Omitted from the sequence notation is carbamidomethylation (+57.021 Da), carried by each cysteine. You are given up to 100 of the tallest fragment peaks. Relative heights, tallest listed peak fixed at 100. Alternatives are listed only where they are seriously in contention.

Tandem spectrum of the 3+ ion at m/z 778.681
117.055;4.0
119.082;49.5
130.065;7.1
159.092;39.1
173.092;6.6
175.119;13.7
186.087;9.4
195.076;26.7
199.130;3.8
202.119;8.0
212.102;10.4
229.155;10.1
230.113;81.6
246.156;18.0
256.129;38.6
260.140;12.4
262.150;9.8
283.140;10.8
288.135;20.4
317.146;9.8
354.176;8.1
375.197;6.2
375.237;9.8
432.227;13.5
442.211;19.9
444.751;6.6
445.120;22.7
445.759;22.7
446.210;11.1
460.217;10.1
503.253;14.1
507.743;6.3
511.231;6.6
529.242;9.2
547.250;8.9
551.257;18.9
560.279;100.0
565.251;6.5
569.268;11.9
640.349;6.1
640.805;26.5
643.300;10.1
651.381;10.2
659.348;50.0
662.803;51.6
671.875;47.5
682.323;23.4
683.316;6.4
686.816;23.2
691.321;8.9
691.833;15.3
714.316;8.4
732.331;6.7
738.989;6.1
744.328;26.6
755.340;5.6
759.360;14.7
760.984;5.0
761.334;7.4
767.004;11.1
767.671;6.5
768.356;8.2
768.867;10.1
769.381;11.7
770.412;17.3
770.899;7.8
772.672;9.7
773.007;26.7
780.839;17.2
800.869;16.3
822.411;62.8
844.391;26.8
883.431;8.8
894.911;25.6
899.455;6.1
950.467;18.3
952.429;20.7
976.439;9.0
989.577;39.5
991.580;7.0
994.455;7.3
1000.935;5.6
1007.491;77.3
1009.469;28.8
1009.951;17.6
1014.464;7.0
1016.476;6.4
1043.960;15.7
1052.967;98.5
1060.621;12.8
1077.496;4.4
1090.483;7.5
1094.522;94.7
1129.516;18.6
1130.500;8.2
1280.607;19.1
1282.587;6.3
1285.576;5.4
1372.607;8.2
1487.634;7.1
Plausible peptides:
* TQSNDTSLDSGVDMNEHQLSR, very high, 99%
Modifications: none | Calculated mass: 2333.0190 Da | Bonds covered: 17 of 20 | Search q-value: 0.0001
Fragment ions: y19++ (1052.967), b2 (230.113), y15++ (844.391), parent-NH3+++ (773.007), y13++ (744.328), y16++ (894.911), y12++ (686.816), y17++ (952.429), y9 (1129.516), y14++ (800.869), y19-H2O++ (1043.960), y1 (175.119), y6 (769.381), b2-H2O (212.102), y11++ (643.300), y3 (375.237), b3 (317.146), y2 (262.150), parent-H2O+++ (772.672), y7 (883.431), y12 (1372.607), a2 (202.119), y13 (1487.634), y8 (1014.464), y9++ (565.251), y8++ (507.743), y5 (640.349), y18-NH3++ (1000.935), y11 (1285.576)

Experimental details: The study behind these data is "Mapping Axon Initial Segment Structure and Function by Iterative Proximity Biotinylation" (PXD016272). The analysed material came from Rattus norvegicus. The sample: strain: Sprague-Dawley; material: primary hippocampal neurons; extract: streptavidin pull-down of biotinylated proteins. The digest was prepared with trypsin. These are HCD spectra.